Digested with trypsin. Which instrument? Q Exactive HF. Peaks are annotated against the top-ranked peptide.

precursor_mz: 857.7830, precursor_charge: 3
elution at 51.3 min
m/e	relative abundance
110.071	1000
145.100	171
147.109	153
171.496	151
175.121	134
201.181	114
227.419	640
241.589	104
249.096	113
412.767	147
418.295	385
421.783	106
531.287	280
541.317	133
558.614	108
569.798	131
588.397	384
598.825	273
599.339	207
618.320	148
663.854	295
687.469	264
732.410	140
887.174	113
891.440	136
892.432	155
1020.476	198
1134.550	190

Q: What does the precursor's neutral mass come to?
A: 2570.327 Da, where the mass equals 3 times (m/z − 1.00728).

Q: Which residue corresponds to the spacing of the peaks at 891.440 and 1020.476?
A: Delta = 129.036; match: glutamate (E) (residue mass 129.043).

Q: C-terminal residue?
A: Arginine, symbol R.

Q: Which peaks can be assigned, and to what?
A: 110.071 [imm. H], 175.121 [y1], 412.767 [b5++], 418.295 [b1], 531.287 [y5], 541.317 [b7++], 588.397 [b3], 598.825 [b8++], 618.320 [y6], 687.469 [b4], 891.440 [y8], 1020.476 [y9]

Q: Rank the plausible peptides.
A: [iTRAQ8plex]-IIGVHQEDELLEC[Carbamidomethyl]LSPATSR 0.99